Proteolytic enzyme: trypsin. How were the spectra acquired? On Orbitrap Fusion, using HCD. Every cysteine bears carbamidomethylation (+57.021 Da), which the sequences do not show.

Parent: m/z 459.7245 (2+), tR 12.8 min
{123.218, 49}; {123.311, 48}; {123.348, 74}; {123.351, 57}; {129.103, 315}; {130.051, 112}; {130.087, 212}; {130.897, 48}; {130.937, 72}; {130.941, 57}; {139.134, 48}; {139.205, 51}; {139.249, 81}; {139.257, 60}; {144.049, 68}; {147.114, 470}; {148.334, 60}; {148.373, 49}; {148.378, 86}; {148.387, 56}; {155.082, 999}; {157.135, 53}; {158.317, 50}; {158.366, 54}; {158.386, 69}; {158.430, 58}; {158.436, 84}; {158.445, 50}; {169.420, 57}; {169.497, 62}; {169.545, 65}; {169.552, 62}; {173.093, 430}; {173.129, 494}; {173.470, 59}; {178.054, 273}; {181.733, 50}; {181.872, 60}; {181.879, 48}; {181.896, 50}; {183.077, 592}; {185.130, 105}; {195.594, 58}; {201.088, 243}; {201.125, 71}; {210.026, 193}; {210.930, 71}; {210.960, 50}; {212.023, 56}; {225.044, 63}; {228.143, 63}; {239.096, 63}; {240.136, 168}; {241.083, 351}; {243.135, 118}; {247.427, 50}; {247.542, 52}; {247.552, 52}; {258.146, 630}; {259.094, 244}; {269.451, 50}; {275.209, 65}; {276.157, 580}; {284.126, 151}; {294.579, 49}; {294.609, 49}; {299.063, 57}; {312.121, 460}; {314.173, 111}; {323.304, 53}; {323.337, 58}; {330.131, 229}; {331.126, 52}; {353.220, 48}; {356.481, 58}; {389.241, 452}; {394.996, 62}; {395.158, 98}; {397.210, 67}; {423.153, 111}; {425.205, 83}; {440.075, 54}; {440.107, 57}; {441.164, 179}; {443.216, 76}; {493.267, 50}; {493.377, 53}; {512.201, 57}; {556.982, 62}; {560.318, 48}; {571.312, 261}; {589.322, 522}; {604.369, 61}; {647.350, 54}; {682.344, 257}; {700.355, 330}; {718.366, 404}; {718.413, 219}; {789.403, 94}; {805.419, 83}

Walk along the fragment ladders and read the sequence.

Since the precursor at m/z 459.7245 has charge 2+, its neutral mass is 917.434 Da.

The y ladder begins at 19.018 (water plus a proton) and is read from the C-terminus:
y1 147.114: +128.096 = K
y2 276.157: +129.043 = E
y3 389.241: +113.084 = L/I
y5 589.322: +200.081 = possibly A + E
y6 718.366: +129.044 = E
y7 789.403: +71.037 = A
The last y ion falls 129.04 short of MH+, which corresponds to E

b ladder (N-terminus first), start = proton (1.007):
b2 201.088: +200.081 = possibly A + E
b3 330.131: +129.043 = E

Reading, N- to C-terminus: EAE{200.081}LEK (unresolved stretches are given as masses). Leu and Ile weigh the same, so both are written L.

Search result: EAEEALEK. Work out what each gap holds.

- EA: calculated 200.080, observed 200.081
Peptide mass: 917.434 Da (calculated).

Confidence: 99%
Peak labels: 129.103 (y1-H2O); 130.087 (y1-NH3); 147.114 (y1); 157.135 (AL-CO internal); 173.093 (a2); 183.077 (b2-H2O); 185.130 (AL internal); 201.088 (b2); 241.083 (EE-H2O internal); 243.135 (LE internal); 258.146 (y2-H2O); 259.094 (EE internal); 276.157 (y2); 312.121 (b3-H2O); 314.173 (EAL internal); 330.131 (b3); 389.241 (y3); 441.164 (b4-H2O); 443.216 (EEAL internal); 512.201 (b5-H2O); 571.312 (y5-H2O); 589.322 (y5); 700.355 (y6-H2O); 718.366 (y6); 789.403 (y7)